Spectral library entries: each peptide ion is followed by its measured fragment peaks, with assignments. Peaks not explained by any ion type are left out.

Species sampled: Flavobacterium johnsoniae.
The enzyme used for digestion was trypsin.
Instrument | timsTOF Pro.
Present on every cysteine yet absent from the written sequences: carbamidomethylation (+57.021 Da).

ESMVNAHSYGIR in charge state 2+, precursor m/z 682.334
{199.072, 11} <b2-H2O+>
{330.110, 45} <b3-H2O+>
{348.126, 47} <b3+>
{366.691, 12} <y6++>
{429.183, 24} <b4-H2O+>
{574.286, 12} <y10++>
{595.321, 89} <y5+>
{608.800, 13} <y11-H2O++>
{617.802, 61} <y11++>
{632.270, 12} <b6+>
{673.822, 20} <precursor-NH3++>
{732.377, 88} <y6+>
{769.331, 25} <b7+>
{803.405, 94} <y7+>
{839.344, 12} <b8-NH3+>
{917.460, 230} <y8+>
{998.520, 24} <y9-H2O+>
{1016.531, 165} <y9+>
{1363.648, 1000} <precursor+>
Reliability: strong

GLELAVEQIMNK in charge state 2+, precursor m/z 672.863
{284.198, 46} <internal LAV>
{300.151, 320} <b3+>
{371.192, 45} <internal EQI>
{392.199, 79} <y3+>
{484.273, 149} <b5+>
{505.278, 239} <y4+>
{583.346, 63} <b6+>
{587.813, 34} <y10++>
{633.347, 109} <y5+>
{635.345, 54} <y11-H2O++>
{663.861, 32} <precursor-H2O++>
{744.364, 132} <y6-H2O+>
{745.356, 41} <y6-NH3+>
{762.390, 485} <y6+>
{840.445, 41} <b8+>
{861.450, 463} <y7+>
{915.467, 83} <y8-NH3+>
{932.485, 1000} <y8+>
{953.537, 42} <b9+>
{1045.570, 391} <y9+>
{1156.610, 39} <y10-H2O+>
{1174.623, 37} <y10+>
Reliability: very strong